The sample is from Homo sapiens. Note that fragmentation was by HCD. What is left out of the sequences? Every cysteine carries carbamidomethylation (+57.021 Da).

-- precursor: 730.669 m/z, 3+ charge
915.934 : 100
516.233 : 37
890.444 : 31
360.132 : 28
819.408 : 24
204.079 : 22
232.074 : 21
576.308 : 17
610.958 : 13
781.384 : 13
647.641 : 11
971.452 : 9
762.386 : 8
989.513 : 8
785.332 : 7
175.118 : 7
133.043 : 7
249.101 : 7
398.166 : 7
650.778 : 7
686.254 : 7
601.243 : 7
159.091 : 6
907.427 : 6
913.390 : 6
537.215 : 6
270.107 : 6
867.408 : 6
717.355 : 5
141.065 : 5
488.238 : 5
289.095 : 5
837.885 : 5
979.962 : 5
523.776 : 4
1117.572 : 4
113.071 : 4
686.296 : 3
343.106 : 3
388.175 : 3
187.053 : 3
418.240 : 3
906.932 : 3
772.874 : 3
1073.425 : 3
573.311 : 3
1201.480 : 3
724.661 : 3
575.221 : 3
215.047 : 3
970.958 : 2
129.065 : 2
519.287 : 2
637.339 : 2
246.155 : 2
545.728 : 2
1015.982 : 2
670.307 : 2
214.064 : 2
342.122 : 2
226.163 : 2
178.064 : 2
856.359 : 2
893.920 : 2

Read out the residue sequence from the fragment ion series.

For precursor m/z 730.669 and charge 3+: neutral mass 2188.985 Da.

From a start of water plus a proton (19.018), the y ions read from the C-terminal end:
y1 175.118: +156.100 = R
y2 246.155: +71.037 = A
y4 418.240: +172.085 = a gap consistent with A + T
y5 519.287: +101.047 = T
y6 576.308: +57.021 = G
y7 762.386: +186.078 = W
y8 819.408: +57.022 = G
y9 890.444: +71.036 = A
y10 989.513: +99.069 = V
y11 1117.572: +128.059 = Q
From the last y ion up to MH+: 1072.42 = a gap of unknown composition

Reading from the N-terminal end, the b series starts at a proton (1.007):
b 388.175: +387.168 = a gap of unknown composition
b 516.233: +128.058 = Q
b 670.307: +154.074 = a gap consistent with G + P
b 785.332: +115.025 = D
b 913.390: +128.058 = Q
b 1073.425: +160.035 = C(+57.02)
b 1201.480: +128.055 = Q

These steps get as far as {387.168}Q{154.074}DQCQVAGWGT{172.085}AR, leaving the gaps open.

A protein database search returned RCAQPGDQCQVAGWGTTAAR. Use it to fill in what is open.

387.168 = RC[+57.0215]A (calculated 387.169)
154.074 = PG (calculated 154.074)
172.085 = TA (calculated 172.085)
Its calculated mass is 2188.985 Da, and the precursor gives 2188.985.

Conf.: high
Ions assigned:
133.043,immonium C(cam)
159.091,immonium W
175.118,y_1
246.155,y_2
270.107,int(PGD)
360.132,int(CAQ)
388.175,b_3
398.166,int(QPGD)
418.240,y_4
488.238,a_4
516.233,b_4
519.287,y_5
537.215,b_9^2
576.308,y_6
601.243,b_10^2
650.778,b_11^2
670.307,b_6
686.254,int(PGDQCQ)
686.296,b_12^2
724.661,prec-18^3
762.386,y_7
785.332,b_7
819.408,y_8
837.885,y_16^2
890.444,y_9
913.390,b_8
989.513,y_10
1073.425,b_9
1117.572,y_11
1201.480,b_10